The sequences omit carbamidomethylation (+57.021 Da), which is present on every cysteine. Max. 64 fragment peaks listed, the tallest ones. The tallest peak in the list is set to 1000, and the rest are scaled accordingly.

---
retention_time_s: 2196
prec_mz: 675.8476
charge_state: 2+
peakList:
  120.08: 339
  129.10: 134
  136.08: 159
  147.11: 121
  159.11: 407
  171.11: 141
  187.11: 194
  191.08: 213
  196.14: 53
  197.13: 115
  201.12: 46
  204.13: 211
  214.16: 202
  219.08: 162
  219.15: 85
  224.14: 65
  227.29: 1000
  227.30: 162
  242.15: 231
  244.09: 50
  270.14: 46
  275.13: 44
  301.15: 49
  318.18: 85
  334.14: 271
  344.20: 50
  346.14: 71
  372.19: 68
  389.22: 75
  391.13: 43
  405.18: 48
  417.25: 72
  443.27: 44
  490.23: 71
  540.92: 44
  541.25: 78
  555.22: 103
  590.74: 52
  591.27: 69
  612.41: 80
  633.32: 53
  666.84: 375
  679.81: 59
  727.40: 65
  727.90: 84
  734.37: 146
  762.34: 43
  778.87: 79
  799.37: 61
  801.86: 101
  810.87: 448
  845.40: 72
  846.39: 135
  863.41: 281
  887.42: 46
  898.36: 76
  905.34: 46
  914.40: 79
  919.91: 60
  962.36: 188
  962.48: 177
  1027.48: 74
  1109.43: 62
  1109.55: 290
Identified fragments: 147.11 -> y1 +K; 204.13 -> y2 +G; 318.18 -> y3 +N; 417.25 -> y4 +V; 633.32 -> y6 +TD; 734.37 -> y7 +T; 863.41 -> y8 +E; 962.48 -> y9 +V; 1109.55 -> y10 +F; 242.15 -> b2 +QL; 389.22 -> b3 +F; 129.10 -> y1-H2O; 187.11 -> y2-NH3; 301.15 -> y3-NH3; 845.40 -> y8-H2O; 846.39 -> y8-NH3; 224.14 -> b2-H2O; 372.19 -> b3-NH3; 214.16 -> a2; 666.84 -> prec-H2O++; 120.08 -> imm. F
Peptide call: QLFVETTDVNGK
Conf.: confident
PTMs: none | Calculated mass: 1349.6827 Da | Mass error: -1.5 ppm | Intensity explained: 39% | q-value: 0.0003 | Species: Homo sapiens | Precursor neutral mass: 1349.681 Da | Cleavage: one end was not made by the enzyme

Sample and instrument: Sampled organism(s): Homo sapiens. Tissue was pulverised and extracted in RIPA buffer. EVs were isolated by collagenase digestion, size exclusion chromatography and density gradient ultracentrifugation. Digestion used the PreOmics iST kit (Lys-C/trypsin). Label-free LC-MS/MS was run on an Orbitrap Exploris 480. Digested with trypsin. MS instrument: Orbitrap Exploris 480 | fragmentation: HCD.